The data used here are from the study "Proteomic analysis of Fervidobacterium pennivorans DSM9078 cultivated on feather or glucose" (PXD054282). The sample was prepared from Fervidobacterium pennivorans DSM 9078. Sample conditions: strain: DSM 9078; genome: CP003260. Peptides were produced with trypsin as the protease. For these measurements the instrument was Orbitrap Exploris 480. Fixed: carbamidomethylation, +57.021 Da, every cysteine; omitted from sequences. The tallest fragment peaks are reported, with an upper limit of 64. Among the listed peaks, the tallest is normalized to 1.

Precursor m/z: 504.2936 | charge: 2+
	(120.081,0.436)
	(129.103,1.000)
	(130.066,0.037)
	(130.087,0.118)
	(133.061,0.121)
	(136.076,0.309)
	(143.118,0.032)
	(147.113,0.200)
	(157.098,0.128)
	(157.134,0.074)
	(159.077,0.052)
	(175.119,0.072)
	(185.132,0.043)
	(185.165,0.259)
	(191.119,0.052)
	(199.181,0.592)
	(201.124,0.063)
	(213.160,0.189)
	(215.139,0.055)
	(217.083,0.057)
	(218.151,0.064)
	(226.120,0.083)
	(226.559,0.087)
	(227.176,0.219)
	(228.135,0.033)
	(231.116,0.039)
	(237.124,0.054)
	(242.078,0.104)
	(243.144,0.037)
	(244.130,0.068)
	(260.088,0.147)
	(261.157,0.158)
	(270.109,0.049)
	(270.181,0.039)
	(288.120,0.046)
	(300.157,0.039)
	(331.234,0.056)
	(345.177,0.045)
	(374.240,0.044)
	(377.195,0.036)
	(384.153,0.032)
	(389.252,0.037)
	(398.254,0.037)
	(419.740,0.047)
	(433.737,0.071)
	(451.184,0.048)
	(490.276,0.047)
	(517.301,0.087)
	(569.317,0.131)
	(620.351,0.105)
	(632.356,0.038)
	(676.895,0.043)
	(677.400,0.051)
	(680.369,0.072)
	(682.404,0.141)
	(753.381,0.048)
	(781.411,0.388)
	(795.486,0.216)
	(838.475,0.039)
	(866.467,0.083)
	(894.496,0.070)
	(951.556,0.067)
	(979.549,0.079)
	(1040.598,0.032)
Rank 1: IITYGELAK (firm, 99%)
Elemental formula: C47H78N10O14; Precursor mass error: +2.7 ppm; Share of listed intensity explained: 45%; Cleavages seen: 7 of 8; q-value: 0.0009; Protein: Methylated-DNA--protein-cysteine methyltransferase (Ferpe_1139, H9UCJ7); Protein positions: 86-94; Precursor neutral mass: 1006.573 Da; Order taken from the database: G5-E6
Peak assignments: 129.103 (y1-H2O); 130.087 (y1-NH3); 136.076 (immonium Y); 147.113 (y1); 199.181 (a2); 201.124 (y2-NH3); 218.151 (y2); 227.176 (b2); 300.157 (int. GEL); 331.234 (y3); 451.184 (int. TYGE); 517.301 (y5); 680.369 (y6); 781.411 (y7); 894.496 (y8)